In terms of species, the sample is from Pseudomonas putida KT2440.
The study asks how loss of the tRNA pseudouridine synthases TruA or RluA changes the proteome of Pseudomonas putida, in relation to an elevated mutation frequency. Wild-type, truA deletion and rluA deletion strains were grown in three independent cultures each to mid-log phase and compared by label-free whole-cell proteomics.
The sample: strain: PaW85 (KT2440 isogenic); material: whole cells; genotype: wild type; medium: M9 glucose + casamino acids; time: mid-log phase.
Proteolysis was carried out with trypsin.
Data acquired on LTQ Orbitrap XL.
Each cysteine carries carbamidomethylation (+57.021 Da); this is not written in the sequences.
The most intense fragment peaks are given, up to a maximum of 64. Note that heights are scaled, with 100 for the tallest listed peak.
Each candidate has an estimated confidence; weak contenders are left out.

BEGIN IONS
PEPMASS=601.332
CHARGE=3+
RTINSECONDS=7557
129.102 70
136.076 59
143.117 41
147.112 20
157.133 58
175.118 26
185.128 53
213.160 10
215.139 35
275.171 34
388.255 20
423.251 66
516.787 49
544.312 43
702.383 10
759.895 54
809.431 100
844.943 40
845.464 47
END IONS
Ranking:
1) LAVDIQQRYPLSEAAK (confidence 90%)
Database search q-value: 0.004
Taxon: Pseudomonas putida
Assigned peaks:
y1-H2O	129.102
imm Y	136.076
y1	147.112
a2	157.133
b2	185.128
y12^2+	702.383
y13^2+	759.895
y14^2+	809.431
y15^2+	844.943